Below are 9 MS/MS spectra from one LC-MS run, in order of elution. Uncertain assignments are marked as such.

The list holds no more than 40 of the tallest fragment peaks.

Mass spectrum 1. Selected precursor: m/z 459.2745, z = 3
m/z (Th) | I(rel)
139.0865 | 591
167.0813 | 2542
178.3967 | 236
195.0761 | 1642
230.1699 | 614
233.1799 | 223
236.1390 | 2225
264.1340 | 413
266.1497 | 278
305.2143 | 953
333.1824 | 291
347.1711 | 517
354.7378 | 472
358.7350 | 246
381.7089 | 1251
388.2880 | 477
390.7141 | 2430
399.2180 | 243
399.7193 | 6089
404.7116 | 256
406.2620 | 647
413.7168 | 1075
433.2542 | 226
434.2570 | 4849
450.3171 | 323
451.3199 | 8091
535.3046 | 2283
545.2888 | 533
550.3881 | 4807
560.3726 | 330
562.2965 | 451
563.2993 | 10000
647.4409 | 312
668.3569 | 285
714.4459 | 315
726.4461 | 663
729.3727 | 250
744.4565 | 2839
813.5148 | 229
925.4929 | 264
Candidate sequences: {"[+304.2071]-EEPS[-18.0106]PVK[+304.2071]": "probable"}
Assigned peaks:
| m/z | ion |
|---|---|
| 139.09 | PS[-18.0106]-CO internal |
| 167.08 | PS[-18.0106] internal |
| 264.13 | PS[-18.0106]P internal |
| 266.15 | S[-18.0106]PV internal |
| 305.21 | whole tag |
| 358.74 | y4++ |
| 406.26 | a1 |
| 434.26 | b1 |
| 451.32 | y1 |
| 535.30 | a2 |
| 545.29 | b2-H2O |
| 550.39 | y2 |
| 563.30 | b2 |
| 647.44 | y3 |
| 729.37 | b4 |
| 813.51 | y5 |
| 925.49 | b6 |

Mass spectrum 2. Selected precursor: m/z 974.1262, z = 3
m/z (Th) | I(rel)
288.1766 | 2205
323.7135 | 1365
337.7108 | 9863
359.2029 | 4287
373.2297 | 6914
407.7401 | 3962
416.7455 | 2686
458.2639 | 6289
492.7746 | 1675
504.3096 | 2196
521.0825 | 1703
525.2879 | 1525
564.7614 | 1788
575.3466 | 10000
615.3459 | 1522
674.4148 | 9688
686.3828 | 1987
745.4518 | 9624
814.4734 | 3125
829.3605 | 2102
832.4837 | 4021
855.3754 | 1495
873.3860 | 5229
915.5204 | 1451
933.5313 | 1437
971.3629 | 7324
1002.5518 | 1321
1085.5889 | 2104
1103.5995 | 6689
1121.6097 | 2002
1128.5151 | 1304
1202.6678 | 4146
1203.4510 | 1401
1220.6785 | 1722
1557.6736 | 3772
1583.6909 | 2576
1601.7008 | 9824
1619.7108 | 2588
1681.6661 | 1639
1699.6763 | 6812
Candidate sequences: {"[+304.2071]-AQAVASTSTVPSPSQTMPSC[+57.0215]TS[+79.9663]PSR with an M+1 precursor": "favoured", "[+304.2071]-AQAVASTSTVPSPSQTMPS[+79.9663]C[+57.0215]TSPSR with an M+1 precursor": "outside chance", "[+304.2071]-AQAVASTSTVPSPSQTMPSC[+57.0215]T[+79.9663]SPSR with an M+1 precursor": "outside chance"}
Assigned peaks for the first candidate:
| m/z | ion |
|---|---|
| 359.20 | y3 |
| 504.31 | b2 |
| 575.35 | b3 |
| 674.41 | b4 |
| 745.45 | b5 |
| 814.47 | b6-H2O |
| 832.48 | b6 |
| 873.39 | y8-H3PO4 |
| 915.52 | b7-H2O |
| 933.53 | b7 |
| 971.36 | y8 |
| 1002.55 | b8-H2O |
| 1103.60 | b9-H2O |
| 1121.61 | b9 |
| 1202.67 | b10-H2O |
| 1203.45 | y10 |
| 1220.68 | b10 |
| 1601.70 | y15-H3PO4 |
| 1681.67 | y15-H2O |
| 1699.68 | y15 |

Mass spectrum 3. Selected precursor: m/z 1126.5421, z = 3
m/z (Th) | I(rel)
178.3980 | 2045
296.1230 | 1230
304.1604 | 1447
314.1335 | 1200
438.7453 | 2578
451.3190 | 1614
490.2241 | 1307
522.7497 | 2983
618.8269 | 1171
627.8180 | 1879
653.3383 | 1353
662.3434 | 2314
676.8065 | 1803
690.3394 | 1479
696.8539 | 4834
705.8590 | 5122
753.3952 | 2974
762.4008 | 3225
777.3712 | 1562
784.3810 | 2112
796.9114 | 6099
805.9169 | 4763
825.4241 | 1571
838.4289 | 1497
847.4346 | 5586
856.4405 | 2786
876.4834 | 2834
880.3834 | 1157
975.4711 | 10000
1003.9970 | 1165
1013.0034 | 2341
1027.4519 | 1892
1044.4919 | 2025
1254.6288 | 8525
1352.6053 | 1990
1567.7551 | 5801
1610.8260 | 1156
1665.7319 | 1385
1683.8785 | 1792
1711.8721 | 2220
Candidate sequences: {"[+304.2071]-RNSVDTATSSSLSTPSEPLS[+79.9663]PTSSLGEER with an M+1 precursor": "secure"}
Assigned peaks:
| m/z | ion |
|---|---|
| 296.12 | PSE-H2O internal |
| 304.16 | y2 |
| 314.13 | PSE internal |
| 438.75 | b5++ |
| 490.22 | y4 |
| 522.75 | y10-H3PO4++ |
| 618.83 | b9++ |
| 627.82 | y12-H3PO4++ |
| 653.34 | b10-H2O++ |
| 662.34 | b10++ |
| 676.81 | y12++ |
| 690.34 | y6 |
| 696.85 | b11-H2O++ |
| 705.86 | b11++ |
| 753.40 | b12-H2O++ |
| 762.40 | b12++ |
| 777.37 | y7 |
| 784.38 | y15-H3PO4++ |
| 796.91 | b13-H2O++ |
| 805.92 | b13++ |
| 847.43 | b14-H2O++ |
| 856.44 | b14++ |
| 876.48 | b5 |
| 975.47 | y9 |
| 1004.00 | b17-H2O++ |
| 1013.00 | b17++ |
| 1044.49 | y10-H3PO4 |
| 1254.63 | y12-H3PO4 |
| 1352.61 | y12 |
| 1567.76 | y15-H3PO4 |
| 1610.83 | b13 |
| 1665.73 | y15 |
| 1683.88 | a14 |
| 1711.87 | b14 |

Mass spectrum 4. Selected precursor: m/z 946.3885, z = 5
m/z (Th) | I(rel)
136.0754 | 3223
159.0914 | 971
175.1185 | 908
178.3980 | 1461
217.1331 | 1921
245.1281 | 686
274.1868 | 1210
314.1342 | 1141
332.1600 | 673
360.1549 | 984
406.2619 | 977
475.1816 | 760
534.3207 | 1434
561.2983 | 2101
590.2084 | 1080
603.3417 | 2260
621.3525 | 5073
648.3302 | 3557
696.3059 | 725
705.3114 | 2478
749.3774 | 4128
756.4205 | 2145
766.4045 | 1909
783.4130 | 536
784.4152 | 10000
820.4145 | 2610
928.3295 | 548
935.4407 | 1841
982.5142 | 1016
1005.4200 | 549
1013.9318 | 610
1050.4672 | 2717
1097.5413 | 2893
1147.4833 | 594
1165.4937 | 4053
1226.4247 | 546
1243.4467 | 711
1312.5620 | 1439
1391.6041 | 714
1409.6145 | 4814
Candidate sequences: {"[+304.2071]-TQSYPTDWS[+79.9663]DDESNNPFSSTDANGDSNPFDDDATSGTEVR with an M+2 precursor": "outside chance", "[+304.2071]-TQSYPTDWSDDES[+79.9663]NNPFSSTDANGDSNPFDDDATSGTEVR with an M+2 precursor": "outside chance", "[+304.2071]-TQSYPTDWS[+79.9663]DDESNNPFSSTDAN[+0.9840]GDSNPFDDDATSGTEVR with an M+1 precursor": "outside chance", "[+304.2071]-TQSYPTDWSDDESNNPFS[+79.9663]STDANGDSNPFDDDATSGTEVR with an M+2 precursor": "outside chance"}
Assigned peaks for the first candidate:
| m/z | ion |
|---|---|
| 136.08 | immonium Y |
| 159.09 | immonium W |
| 175.12 | y1 |
| 217.13 | PF-CO internal |
| 245.13 | PF internal |
| 274.19 | y2 |
| 314.13 | PTD internal |
| 332.16 | PFS internal |
| 360.15 | PFD internal |
| 406.26 | b1 |
| 475.18 | PFDD internal |
| 534.32 | b2 |
| 561.30 | y5 |
| 590.21 | PFDDD internal |
| 603.34 | b3-H2O |
| 621.35 | b3 |
| 648.33 | y6 |
| 696.31 | y13-H2O++ |
| 705.31 | y13++ |
| 749.38 | y7 |
| 756.42 | a4 |
| 766.40 | b4-H2O |
| 784.42 | b4 |
| 820.41 | y8 |
| 935.44 | y9 |
| 982.51 | b6 |
| 1050.47 | y10 |
| 1097.54 | b7 |
| 1147.48 | y11-H2O |
| 1165.49 | y11 |
| 1312.56 | y12 |
| 1391.60 | y13-H2O |
| 1409.61 | y13 |

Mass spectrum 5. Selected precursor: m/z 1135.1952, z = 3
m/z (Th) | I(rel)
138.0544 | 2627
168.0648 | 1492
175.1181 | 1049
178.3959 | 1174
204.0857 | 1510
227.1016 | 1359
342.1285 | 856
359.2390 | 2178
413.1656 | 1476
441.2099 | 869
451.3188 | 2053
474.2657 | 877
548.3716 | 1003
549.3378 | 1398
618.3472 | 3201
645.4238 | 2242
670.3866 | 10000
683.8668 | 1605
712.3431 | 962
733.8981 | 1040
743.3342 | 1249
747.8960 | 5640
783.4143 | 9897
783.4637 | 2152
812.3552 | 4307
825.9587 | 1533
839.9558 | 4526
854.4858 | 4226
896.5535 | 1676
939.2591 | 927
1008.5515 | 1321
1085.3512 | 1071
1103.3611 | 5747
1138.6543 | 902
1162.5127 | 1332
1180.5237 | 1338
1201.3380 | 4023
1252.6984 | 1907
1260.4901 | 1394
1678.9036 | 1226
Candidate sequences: {"[+304.2071]-C[+57.0215]YDS[+79.9663]PPSSPEMNNSSINNQLLPVDAIR with an M+1 precursor": "probable"}
Assigned peaks:
| m/z | ion |
|---|---|
| 175.12 | y1 |
| 359.24 | y3 |
| 474.27 | y4 |
| 670.39 | y6 |
| 743.33 | b3 |
| 783.46 | y7 |
| 812.36 | b4-H3PO4 |
| 896.55 | y8 |
| 1138.65 | y10 |
| 1180.52 | b8-H3PO4 |
| 1252.70 | y11 |
| 1260.49 | b8-H2O |

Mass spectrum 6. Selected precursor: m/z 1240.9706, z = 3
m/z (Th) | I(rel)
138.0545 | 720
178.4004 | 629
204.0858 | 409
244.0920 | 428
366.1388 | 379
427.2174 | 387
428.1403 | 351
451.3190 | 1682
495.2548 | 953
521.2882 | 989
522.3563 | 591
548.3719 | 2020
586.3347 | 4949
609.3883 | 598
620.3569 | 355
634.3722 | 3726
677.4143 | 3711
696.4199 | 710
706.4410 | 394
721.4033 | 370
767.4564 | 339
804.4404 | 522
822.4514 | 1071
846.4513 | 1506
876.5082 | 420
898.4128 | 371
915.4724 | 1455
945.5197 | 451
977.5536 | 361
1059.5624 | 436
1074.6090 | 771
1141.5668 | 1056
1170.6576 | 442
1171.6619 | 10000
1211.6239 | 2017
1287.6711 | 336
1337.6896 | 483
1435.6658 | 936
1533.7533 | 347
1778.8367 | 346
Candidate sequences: {"[+304.2071]-SELPDS[+79.9663]PEPVTEINEDSVLIPPTAQPEK[+304.2071] with an M+1 precursor": "probable"}
Assigned peaks:
| m/z | ion |
|---|---|
| 244.09 | NE internal |
| 427.22 | EPVT internal |
| 451.32 | y1 |
| 495.25 | PPTAQ internal |
| 521.29 | b2 |
| 586.33 | y8++ |
| 634.37 | b3 |
| 677.41 | y3 |
| 846.45 | b5 |
| 876.51 | y5 |
| 915.47 | b6-H3PO4 |
| 977.55 | y6 |
| 1074.61 | y7 |
| 1141.57 | b8-H3PO4 |
| 1171.66 | y8 |
| 1337.69 | b10-H3PO4 |
| 1435.67 | b10 |
| 1778.84 | b13 |

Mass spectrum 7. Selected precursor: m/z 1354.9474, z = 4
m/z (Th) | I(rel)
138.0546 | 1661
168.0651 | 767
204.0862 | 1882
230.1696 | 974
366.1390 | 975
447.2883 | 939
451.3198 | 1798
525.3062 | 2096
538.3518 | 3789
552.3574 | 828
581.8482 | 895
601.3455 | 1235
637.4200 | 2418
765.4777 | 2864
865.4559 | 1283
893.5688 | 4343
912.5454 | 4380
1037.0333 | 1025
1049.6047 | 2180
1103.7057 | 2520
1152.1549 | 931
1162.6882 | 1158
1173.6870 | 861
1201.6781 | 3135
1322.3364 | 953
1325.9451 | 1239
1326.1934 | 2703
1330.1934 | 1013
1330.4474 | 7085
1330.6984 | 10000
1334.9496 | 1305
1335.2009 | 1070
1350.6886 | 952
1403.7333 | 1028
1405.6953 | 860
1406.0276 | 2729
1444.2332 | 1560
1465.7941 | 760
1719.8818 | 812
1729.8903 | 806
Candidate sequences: {"[+304.2071]-SK[+304.2071]S[+79.9663]PLPPEEEAK[+304.2071]DEEEDQTLVNLDTYTSDLHFQVSK[+304.2071] with an M+1 precursor": "favoured", "[+304.2071]-S[+79.9663]K[+304.2071]SPLPPEEEAK[+304.2071]DEEEDQTLVNLDTYTSDLHFQVSK[+304.2071] with an M+1 precursor": "outside chance", "[+304.2071]-SK[+304.2071]S[+79.9663]PLPPEEEAK[+304.2071]DEEEDQTLVN[+0.9840]LDTYTSDLHFQVSK[+304.2071]": "outside chance"}
Assigned peaks for the first candidate:
| m/z | ion |
|---|---|
| 447.29 | b3-H3PO4++ |
| 451.32 | y1 |
| 525.31 | y6++ |
| 538.35 | y2 |
| 552.36 | b5-H3PO4++ |
| 581.85 | y7++ |
| 601.35 | b5++ |
| 637.42 | y3 |
| 765.48 | y4 |
| 865.46 | y12++ |
| 893.57 | b3-H3PO4 |
| 912.55 | y5 |
| 1049.60 | y6 |
| 1103.71 | b5-H3PO4 |
| 1152.15 | b13-H3PO4++ |
| 1162.69 | y7 |
| 1173.69 | a5 |
| 1201.68 | b5 |
| 1330.19 | b15++ |
| 1330.70 | b15++ isotope |
| 1405.70 | y31+++ |
| 1406.03 | y31+++ isotope |
| 1465.79 | y10 |

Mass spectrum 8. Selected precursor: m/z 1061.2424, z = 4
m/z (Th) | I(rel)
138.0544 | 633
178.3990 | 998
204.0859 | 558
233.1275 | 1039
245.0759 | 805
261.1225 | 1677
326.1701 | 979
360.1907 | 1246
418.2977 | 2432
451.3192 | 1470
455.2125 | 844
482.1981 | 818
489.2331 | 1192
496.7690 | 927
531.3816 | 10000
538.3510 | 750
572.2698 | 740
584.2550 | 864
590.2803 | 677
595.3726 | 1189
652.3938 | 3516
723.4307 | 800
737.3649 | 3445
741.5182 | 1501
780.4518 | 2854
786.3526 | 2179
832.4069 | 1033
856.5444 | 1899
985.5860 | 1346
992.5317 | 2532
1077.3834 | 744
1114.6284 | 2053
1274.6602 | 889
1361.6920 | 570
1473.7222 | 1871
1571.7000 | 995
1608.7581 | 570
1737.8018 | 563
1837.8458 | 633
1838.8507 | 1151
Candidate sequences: {"[+304.2071]-LIPLDEEC[+57.0215]SMDETPYVETLEPGGSGGS[+79.9663]PDGAGGSK[+304.2071] with an M+2 precursor": "favoured", "[+304.2071]-LIPLDEEC[+57.0215]SMDETPYVETLEPGGS[+79.9663]GGSPDGAGGSK[+304.2071] with an M+2 precursor": "outside chance"}
Assigned peaks for the first candidate:
| m/z | ion |
|---|---|
| 233.13 | PY-CO internal |
| 245.08 | DE internal |
| 261.12 | PY internal |
| 326.17 | PLD internal |
| 360.19 | PYV internal |
| 418.30 | b1 |
| 451.32 | y1 |
| 455.21 | PLDE internal |
| 489.23 | PYVE internal |
| 496.77 | y8++ |
| 531.38 | b2 |
| 538.35 | y2 |
| 584.26 | PLDEE internal |
| 590.28 | PYVET internal |
| 595.37 | y3 |
| 652.39 | y4 |
| 723.43 | y5 |
| 737.36 | y15-H3PO4++ |
| 741.52 | b4 |
| 780.45 | y6 |
| 786.35 | y15++ |
| 856.54 | b5 |
| 985.59 | b6 |
| 992.53 | y8 |
| 1114.63 | b7 |
| 1274.66 | b8 |
| 1361.69 | b9 |
| 1473.72 | y15-H3PO4 |
| 1571.70 | y15 |
| 1837.85 | b13 |
| 1838.85 | b13 isotope |

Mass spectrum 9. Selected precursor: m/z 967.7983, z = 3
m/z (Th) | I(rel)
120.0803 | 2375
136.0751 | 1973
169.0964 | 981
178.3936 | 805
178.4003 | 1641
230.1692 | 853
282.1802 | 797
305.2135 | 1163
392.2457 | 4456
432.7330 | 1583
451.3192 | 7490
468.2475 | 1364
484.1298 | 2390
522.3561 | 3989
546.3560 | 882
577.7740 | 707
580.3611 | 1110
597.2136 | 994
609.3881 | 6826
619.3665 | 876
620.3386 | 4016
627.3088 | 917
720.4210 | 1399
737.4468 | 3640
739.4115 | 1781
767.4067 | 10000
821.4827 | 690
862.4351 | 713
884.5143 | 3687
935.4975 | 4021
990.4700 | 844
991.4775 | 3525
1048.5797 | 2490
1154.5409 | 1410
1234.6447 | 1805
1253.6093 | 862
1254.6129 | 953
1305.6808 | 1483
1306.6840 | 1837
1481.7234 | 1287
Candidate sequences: {"[+304.2071]-SPMFPALGEASS[+79.9663]DDDLFQSAK[+304.2071]": "uncertain", "[+304.2071]-SPMFPALGEAS[+79.9663]SDDDLFQSAK[+304.2071]": "outside chance"}
Assigned peaks for the first candidate:
| m/z | ion |
|---|---|
| 120.08 | immonium F |
| 169.10 | PA internal |
| 282.18 | PAL internal |
| 305.21 | whole tag |
| 392.25 | b1 |
| 451.32 | y1 |
| 468.25 | PALGE internal |
| 522.36 | y2 |
| 609.39 | y3 |
| 620.34 | b3 |
| 720.42 | y4-NH3 |
| 737.45 | y4 |
| 739.41 | a4 |
| 767.41 | b4 |
| 884.51 | y5 |
| 935.50 | b6 |
| 1048.58 | b7 |
| 1234.64 | b9 |
| 1305.68 | b10 |
| 1306.68 | b10 isotope |

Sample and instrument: The sample under study is from Homo sapiens. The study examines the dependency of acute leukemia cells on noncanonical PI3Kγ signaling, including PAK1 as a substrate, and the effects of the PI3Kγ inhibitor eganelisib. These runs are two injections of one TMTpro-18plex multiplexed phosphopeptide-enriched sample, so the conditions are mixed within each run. The sample: extract: phosphopeptide enrichment (Fe-NTA). Protease used: trypsin. Spectra were recorded on Orbitrap Fusion Lumos using HCD fragmentation.